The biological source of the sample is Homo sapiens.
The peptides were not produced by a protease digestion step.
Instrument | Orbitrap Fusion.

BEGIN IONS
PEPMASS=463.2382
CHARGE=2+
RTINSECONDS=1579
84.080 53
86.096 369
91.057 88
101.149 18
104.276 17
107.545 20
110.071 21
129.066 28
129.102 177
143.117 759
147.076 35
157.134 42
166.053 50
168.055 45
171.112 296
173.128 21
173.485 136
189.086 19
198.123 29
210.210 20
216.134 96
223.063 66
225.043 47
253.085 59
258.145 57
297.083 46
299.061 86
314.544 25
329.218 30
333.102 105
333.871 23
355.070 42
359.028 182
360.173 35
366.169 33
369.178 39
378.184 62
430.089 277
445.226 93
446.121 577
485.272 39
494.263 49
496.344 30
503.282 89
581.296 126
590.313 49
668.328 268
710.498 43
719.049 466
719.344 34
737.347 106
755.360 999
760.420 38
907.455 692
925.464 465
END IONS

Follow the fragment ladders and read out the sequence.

Precursor (2+) at m/z 463.2382: neutral mass 924.462 Da.

Beginning at water plus a proton (19.018), read the y ions from the C-terminus:
y1 166.053: +147.035 = M(+15.99)
y2 253.085: +87.032 = S
y3 366.169: +113.084 = L/I
y4 494.263: +128.094 = K
y5 581.296: +87.033 = S
y6 668.328: +87.032 = S
y7 755.360: +87.032 = S
Beyond the last y ion, up to the whole peptide (MH+): 170.11 = tentatively A + V, or G + L/I, order unknown

The b ladder begins at 1.007 (a proton) and is read from the N-terminus:
b2 171.112: +170.105 = tentatively A + V, or G + L/I, order unknown
b3 258.145: +87.033 = S
b 760.420: +502.275 = an unread stretch
Step from the final b ion to the whole peptide (MH+ - H2O): 147.04 = M(+15.99)

Reading, N- to C-terminus: [170.105]SSSKLSM[Oxidation] (unresolved stretches are given as masses). L stands for leucine or isoleucine, which have the same mass.

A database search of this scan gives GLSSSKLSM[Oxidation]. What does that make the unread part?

Gap 170.105 -> GL (170.106)
Peptide mass: 924.459 Da (calculated).

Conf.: 99%
Marked peaks: 84.080 Imm-K-NH3; 86.096 Imm-L/I; 143.117 a_2; 166.053 y_1; 171.112 b_2; 189.086 y_2-CH4SO; 198.123 int(SK-H2O); 216.134 int(SK); 253.085 y_2; 258.145 b_3; 329.218 int(SKL); 366.169 y_3; 369.178 y_7-H2O^2; 378.184 y_7^2; 494.263 y_4; 581.296 y_5; 668.328 y_6; 737.347 y_7-H2O; 755.360 y_7; 760.420 b_8; 925.464 p